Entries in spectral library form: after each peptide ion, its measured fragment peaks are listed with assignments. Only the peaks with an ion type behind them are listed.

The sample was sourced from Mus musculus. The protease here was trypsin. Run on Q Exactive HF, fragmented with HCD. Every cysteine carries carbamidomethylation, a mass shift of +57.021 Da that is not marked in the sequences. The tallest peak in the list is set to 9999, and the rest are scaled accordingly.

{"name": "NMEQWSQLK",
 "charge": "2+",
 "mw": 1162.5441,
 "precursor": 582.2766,
 "mz": [129.102,130.086,147.112,159.091,218.095,246.089,260.195,475.282,661.361,789.424,918.466],
 "intensity": [9999,4868,6305,2220,2609,2699,1656,2513,1843,1950,2148],
 "ion": ["y1-18","y1-17","y1","imm W","a2","b2","y2","y4","y5","y6","y7"]}
Estimated confidence: firm, 99%

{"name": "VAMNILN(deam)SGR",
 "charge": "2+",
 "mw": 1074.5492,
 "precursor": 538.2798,
 "mz": [143.117,158.092,171.112,175.118,317.126,319.171,434.197,547.279,660.364,757.379,774.410,905.447,976.481],
 "intensity": [6554,1645,6001,8073,1493,9427,4141,9999,4412,1669,6910,4760,3354],
 "ion": ["a2","y1-17","b2","y1","internal AMN","y3","y4","y5","y6","b7","y7","y8","y9"]}
Estimated confidence: firm, 98%

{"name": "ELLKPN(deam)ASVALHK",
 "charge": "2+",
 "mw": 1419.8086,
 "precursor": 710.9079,
 "mz": [129.102,130.086,147.113,215.138,225.122,226.154,242.185,243.133,251.149,266.160,284.123,284.171,322.185,356.218,397.254,468.293,469.259,533.305,541.257,701.902,725.425,840.455,919.498,920.490,937.506,1065.598,1137.643],
 "intensity": [9999,387,555,2978,554,189,2651,4804,373,829,210,1780,204,715,497,561,206,421,442,495,1145,771,1428,366,7006,208,219],
 "ion": ["y1-18","y1-17","y1","a2","b2-18","internal KP","internal LK","b2","internal LH","y2-18","internal PN(deam)A","y2","internal ALH","b3","y3","y4","y9^2","y10^2","internal PN(deam)ASVA","p-18^2","y7","y8","y9-18","y9-17","y9","y10","b11"]}
Estimated confidence: firm, 99%